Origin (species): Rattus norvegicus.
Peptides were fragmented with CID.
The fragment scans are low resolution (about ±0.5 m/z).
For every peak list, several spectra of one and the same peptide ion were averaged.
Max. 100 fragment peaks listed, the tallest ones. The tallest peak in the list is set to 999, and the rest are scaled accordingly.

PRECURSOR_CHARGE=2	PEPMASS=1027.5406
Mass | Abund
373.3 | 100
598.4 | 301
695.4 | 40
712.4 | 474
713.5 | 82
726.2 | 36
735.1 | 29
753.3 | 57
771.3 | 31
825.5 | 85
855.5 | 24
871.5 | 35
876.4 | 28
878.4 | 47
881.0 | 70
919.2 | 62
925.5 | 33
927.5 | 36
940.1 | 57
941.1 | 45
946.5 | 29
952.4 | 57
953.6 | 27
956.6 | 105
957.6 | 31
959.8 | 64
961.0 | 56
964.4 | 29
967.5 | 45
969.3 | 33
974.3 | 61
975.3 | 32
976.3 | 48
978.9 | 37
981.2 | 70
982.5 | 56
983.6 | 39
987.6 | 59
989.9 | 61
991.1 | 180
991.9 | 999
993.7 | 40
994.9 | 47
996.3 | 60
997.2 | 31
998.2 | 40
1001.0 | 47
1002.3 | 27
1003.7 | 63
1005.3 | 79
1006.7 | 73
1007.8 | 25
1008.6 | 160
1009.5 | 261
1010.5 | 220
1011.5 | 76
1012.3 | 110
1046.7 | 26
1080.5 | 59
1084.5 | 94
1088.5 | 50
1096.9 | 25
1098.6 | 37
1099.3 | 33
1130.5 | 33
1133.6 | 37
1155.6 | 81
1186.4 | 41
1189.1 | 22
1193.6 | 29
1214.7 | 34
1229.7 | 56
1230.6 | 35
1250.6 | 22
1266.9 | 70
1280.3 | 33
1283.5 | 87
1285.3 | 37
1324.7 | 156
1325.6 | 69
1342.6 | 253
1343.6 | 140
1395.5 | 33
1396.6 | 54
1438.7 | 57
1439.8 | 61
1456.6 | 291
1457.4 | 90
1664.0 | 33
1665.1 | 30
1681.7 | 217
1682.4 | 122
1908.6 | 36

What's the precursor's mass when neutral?
The neutral mass is 2053.067 Da, from (m/z − 1.00728) × 2.

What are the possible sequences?
1. GTLLSWLQAQMLNPQPEK, probability 99%

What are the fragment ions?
{"y3": 373.3, "y5": 598.4, "y6-NH3": 695.4, "y6": 712.4, "y6 M+1": 713.5, "b7-H2O": 753.3, "y7": 825.5, "a8": 871.5, "b9-H2O": 952.4, "y8": 956.6, "y8 M+1": 957.6, "b10-H2O": 1080.5, "y9": 1084.5, "b10": 1098.6, "y10": 1155.6, "b11": 1229.7, "b11 M+1": 1230.6, "y11": 1283.5, "b12-H2O": 1324.7, "b12": 1342.6, "b12 M+1": 1343.6, "y12": 1396.6, "b13-H2O": 1438.7, "b13-NH3": 1439.8, "b13": 1456.6, "b13 M+1": 1457.4, "b15-H2O": 1664.0, "b15-H2O M+1": 1665.1, "b15": 1681.7}

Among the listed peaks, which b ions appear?
b10, b11, b12, b13 and b15.

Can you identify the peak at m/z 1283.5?
m/z 1283.5: y11, the last 11 residues (QAQMLNPQPEK), charge 1+.

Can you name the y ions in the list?
y3, y5, y6, y7, y8, y9, y10, y11 and y12.